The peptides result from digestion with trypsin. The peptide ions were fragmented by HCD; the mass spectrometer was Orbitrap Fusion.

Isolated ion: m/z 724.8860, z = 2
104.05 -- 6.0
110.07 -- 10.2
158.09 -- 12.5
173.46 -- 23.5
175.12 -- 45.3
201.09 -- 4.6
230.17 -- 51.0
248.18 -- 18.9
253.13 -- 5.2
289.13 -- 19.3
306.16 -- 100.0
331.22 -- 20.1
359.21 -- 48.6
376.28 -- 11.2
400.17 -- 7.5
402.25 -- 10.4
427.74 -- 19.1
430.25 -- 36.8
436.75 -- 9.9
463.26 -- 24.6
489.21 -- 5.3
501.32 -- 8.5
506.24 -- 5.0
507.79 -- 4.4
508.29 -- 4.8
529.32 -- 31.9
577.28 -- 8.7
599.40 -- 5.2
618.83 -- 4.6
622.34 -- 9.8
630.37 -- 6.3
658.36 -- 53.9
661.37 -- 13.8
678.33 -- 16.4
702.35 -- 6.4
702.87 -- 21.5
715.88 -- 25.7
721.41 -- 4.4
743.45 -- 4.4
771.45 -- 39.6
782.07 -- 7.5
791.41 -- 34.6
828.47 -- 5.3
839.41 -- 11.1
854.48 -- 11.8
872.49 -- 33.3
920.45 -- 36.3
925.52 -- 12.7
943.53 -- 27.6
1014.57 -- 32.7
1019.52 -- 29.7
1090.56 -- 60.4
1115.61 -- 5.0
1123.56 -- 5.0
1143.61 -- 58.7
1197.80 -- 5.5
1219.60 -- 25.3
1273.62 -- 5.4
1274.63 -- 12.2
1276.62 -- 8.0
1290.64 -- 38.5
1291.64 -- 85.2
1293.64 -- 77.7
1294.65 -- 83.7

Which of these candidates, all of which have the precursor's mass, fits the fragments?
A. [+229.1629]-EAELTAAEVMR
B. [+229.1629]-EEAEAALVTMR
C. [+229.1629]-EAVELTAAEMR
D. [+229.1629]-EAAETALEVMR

[+229.1629]-EAVELTAAEMR, option C. Match counts for b and y ions: 8 for A, 6 for B, 18 for C and 8 for D.

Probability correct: 0.99
Fragment annotation:
104.05 M immonium
158.09 y1-NH3
175.12 y1
201.09 int AE
230.17 intact tag
289.13 y2-NH3
306.16 y2
331.22 a1
359.21 b1
402.25 a2
430.25 b2
489.21 y4-NH3
501.32 a3
506.24 y4
529.32 b3
577.28 y5
630.37 a4
658.36 b4
678.33 y6
715.88 prec-H2O 2+
743.45 a5
771.45 b5
791.41 y7
854.48 b6-H2O
872.49 b6
920.45 y8
925.52 b7-H2O
943.53 b7
1014.57 b8
1019.52 y9
1090.56 y10
1115.61 a9
1143.61 b9